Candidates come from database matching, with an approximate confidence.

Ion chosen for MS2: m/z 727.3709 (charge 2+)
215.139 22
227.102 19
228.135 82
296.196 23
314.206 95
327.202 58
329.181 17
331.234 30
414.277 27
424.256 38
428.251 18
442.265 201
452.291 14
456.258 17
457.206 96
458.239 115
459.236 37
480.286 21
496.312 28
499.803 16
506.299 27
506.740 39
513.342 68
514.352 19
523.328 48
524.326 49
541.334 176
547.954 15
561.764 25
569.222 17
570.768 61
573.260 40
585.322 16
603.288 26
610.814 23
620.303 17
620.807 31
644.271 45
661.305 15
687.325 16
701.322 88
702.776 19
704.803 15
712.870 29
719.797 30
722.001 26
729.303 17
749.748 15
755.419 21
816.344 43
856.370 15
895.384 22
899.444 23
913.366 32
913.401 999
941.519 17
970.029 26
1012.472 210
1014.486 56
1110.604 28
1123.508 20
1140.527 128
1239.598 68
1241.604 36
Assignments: {"y4+": 458.239, "y5+ +D": 573.260, "y6+ +Q": 701.322, "y7+ +D": 816.344, "y8+ +P": 913.401, "y8++": 457.206, "y9+ +V": 1012.472, "y9++": 506.740, "y10+ +Q": 1140.527, "y10++": 570.768, "y11+ +V": 1239.598, "y11++": 620.303, "b2+ +TI": 215.139, "b3+ +V": 314.206, "b4+ +Q": 442.265, "b5+ +V": 541.334, "y8-H2O+": 895.384, "y10-NH3+": 1123.508, "y10-H2O++": 561.764, "b3-H2O+": 296.196, "b4-H2O+": 424.256, "b5-H2O+": 523.328, "a5+": 513.342, "int PE": 227.102, "int VQ": 228.135, "int VQV": 327.202}
Rank 1: TIVQVPDQDGPER
Estimated confidence: 99%
Elemental formula: C61H100N18O23 | Calculated monoisotopic mass: 1452.7209 Da | Precursor error: +4.4 ppm | Explained intensity: 75% | Observed mass: 1452.727 Da

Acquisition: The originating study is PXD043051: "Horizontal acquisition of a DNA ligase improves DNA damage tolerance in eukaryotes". The sample material stems from Adineta vaga. The sample: material: whole animal soluble protein extract. Digestion enzyme: trypsin. The instrument used was timsTOF Pro.